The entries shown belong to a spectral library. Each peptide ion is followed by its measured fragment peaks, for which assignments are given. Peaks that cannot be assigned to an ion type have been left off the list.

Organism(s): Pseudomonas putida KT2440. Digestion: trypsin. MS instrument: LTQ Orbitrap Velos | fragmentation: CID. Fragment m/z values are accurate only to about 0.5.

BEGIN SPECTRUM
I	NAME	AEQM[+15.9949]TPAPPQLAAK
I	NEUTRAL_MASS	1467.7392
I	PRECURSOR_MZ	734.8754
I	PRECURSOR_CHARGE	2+
289.3; 4 = y3 / 329.2; 3 = b3 / 402.4; 3 = y4 / 476.3; 8 = b4 / 513.3; 5 = y5-NH3 / 559.2; 15 = b5-H2O / 577.2; 15 = b5 / 626.0; 26 = y12-H2O^2+ / 627.3; 8 = y6 / 628.4; 4 = y6 M+1
634.8; 10 = y12^2+ / 646.3; 3 = a6 / 656.2; 3 = b6-H2O / 699.5; 6 = y13^2+ / 706.4; 12 = y7-H2O / 707.5; 6 = y7-H2O M+1 / 745.4; 4 = b7 / 795.5; 6 = y8 / 892.5; 100 = y9 / 893.5; 41 = y9 M+1
911.5; 16 = a9 / 993.6; 21 = y10 / 994.6; 8 = y10 M+1 / 1122.6; 3 = y11-H2O / 1140.6; 7 = y11 / 1141.6; 4 = y11 M+1 / 1180.5; 4 = b11 / 1304.6; 3 = b13-H2O / 1322.7; 6 = b13 / 1323.6; 4 = b13 M+1
END SPECTRUM
ID confidence: 0.99

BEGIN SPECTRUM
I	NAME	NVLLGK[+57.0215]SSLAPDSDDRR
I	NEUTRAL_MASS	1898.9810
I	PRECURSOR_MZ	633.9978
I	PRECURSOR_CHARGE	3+
186.2; 4 = a2 / 214.2; 4 = b2 / 327.3; 10 = b3 / 566.4; 9 = y10^2+ / 569.5; 4 = b11^2+ / 609.8; 10 = y11^2+ / 648.4; 5 = y5 / 702.5; 6 = y12^2+ / 731.1; 76 = y13^2+ / 787.6; 72 = y14^2+
844.2; 100 = y15^2+
END SPECTRUM
ID confidence: 0.90